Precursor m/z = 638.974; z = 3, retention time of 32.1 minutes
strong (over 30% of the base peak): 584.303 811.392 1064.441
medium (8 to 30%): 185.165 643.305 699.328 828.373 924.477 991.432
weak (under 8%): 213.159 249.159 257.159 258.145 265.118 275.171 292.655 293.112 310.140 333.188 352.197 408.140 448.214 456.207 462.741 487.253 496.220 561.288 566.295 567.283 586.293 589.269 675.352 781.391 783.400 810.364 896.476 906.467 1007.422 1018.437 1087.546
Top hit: KEAAGEGPALYEDPPDQK (prob. 0.99)
Calculated mass: 1913.9007 Da
Species: Homo sapiens
Neutral mass: 1913.900 Da
Order not shown by the fragments: K1-E2, A3-G7, P8-A9, P15-D16, Q17-K18
Peak annotations: y2 = 275.171 | y4 = 487.253 | y5 = 584.303 | y5^2 = 292.655 | y6 = 699.328 | y7 = 828.373 | y8 = 991.432 | y8^2 = 496.220 | b2 = 258.145 | b7 = 643.305 | b9 = 811.392 | b10 = 924.477 | b10^2 = 462.741 | b11 = 1087.546 | y2-H2O = 257.159 | y5-H2O = 566.295 | y5-NH3 = 567.283 | y7-H2O = 810.364 | b10-H2O = 906.467 | a9 = 783.400 | int YE-CO = 265.118 | int YE = 293.112 | int DPP = 310.140 | int YED = 408.140

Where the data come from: Sample origin: Homo sapiens. Sample details: material: exosomes (extracellular vesicles) from AML blasts; clinical group: acute myeloid leukemia; method: LC-MS/MS, Q Exactive. Peptides were fragmented with HCD.